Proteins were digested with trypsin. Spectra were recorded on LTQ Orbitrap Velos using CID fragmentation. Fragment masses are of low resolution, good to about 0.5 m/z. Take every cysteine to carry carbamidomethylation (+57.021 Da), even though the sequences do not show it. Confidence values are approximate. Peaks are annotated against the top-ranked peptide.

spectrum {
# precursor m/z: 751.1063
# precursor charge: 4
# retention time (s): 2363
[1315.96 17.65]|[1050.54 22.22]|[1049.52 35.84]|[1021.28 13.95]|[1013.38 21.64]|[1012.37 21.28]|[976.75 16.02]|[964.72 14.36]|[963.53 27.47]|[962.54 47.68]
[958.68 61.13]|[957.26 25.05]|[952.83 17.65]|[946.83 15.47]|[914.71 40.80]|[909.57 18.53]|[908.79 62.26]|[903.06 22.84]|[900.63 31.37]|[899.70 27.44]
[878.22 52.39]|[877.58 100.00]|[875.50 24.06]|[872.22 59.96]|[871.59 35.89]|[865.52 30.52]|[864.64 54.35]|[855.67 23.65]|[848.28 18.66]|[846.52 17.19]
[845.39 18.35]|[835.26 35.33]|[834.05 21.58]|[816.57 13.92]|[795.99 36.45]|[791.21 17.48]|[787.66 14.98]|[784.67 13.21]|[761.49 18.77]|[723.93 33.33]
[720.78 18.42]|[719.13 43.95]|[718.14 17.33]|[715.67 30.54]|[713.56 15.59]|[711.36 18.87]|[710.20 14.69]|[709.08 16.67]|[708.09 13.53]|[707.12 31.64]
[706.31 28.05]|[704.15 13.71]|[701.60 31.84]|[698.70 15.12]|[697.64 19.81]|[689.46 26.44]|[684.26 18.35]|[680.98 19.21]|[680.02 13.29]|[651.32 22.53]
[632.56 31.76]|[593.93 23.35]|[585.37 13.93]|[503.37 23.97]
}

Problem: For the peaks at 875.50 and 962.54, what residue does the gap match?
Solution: Gap 87.04: serine (S), residue mass 87.03.

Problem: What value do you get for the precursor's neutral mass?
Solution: Using (m/z − 1.00728) × 4, the mass is 3000.396 Da.

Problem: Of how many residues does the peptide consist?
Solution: Residues: 26.

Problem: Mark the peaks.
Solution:
  503.37 y4
  632.56 y5 +E
  761.49 y6 +E
  875.50 y7 +N
  962.54 y8 +S
  1049.52 y9 +S
  723.93 y12++ +LFH
  795.99 y14++ +SG
  864.64 y15++ +H
  957.26 y17++ +NA
  1021.28 y18++ +Q
  845.39 y22+++
  1315.96 y23++ +P
  877.58 y23+++
  958.68 y25+++ +NE
  848.28 b7
  706.31 b12++
  835.26 b15++ +SGL
  908.79 b16++ +F
  834.05 b22+++
  719.13 y19+++ or b6
  963.53 y8 M+1
  1050.54 y9 M+1

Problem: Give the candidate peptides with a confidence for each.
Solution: {"KNEPSYELQNAHSGLFHSSNEELTNR": "99%"}

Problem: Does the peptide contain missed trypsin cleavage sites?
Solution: 1: after K1.

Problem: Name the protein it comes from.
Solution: Chitin synthase 1 (CHS1, P08004), residues 17 to 42.